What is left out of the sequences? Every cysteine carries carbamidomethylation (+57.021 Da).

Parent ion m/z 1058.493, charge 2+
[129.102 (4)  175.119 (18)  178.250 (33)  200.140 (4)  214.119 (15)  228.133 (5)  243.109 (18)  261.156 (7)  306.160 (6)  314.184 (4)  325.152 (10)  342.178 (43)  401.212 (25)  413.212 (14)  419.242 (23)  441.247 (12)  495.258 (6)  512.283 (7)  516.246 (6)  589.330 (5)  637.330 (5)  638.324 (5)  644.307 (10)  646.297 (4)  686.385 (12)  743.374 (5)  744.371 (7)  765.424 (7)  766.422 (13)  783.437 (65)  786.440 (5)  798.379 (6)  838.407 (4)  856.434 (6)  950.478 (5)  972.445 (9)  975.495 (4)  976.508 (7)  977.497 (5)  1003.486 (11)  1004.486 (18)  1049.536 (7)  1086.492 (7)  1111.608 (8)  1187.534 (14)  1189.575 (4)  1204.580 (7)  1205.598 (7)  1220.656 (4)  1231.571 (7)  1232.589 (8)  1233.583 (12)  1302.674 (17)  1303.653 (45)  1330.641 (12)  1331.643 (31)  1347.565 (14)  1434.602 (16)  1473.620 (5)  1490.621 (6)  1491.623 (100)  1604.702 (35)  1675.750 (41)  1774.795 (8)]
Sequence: VNQVAIGSCTNSSYTDLMR, probability 0.99
Modifications: only the fixed ones
Molecular formula: C86H142N26O32S2
Bonds covered: 15 of 18
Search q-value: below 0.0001
Observed mass: 2114.971 Da
Identified fragments: 175.119: y1; 200.140: int. QV-CO; 214.119: b2; 228.133: int. QV; 243.109: int. NQ; 306.160: y2; 314.184: a3; 325.152: b3-NH3; 342.178: b3; 413.212: int. NQVA; 419.242: y3; 441.247: b4; 495.258: b5-NH3; 512.283: b5; 798.379: y6; 972.445: y8; 1086.492: y9; 1187.534: y10; 1231.571: b12; 1347.565: y11; 1434.602: y12; 1473.620: y13-H2O; 1491.623: y13; 1604.702: y14; 1675.750: y15; 1774.795: y16

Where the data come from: Source species: Moorella thermoacetica ATCC 39073. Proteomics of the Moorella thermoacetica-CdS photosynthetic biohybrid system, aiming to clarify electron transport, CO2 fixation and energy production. Conditions of this sample: strain: ATCC 39073. enzyme=trypsin. Spectra were acquired by HCD fragmentation; the instrument was Orbitrap Fusion Lumos.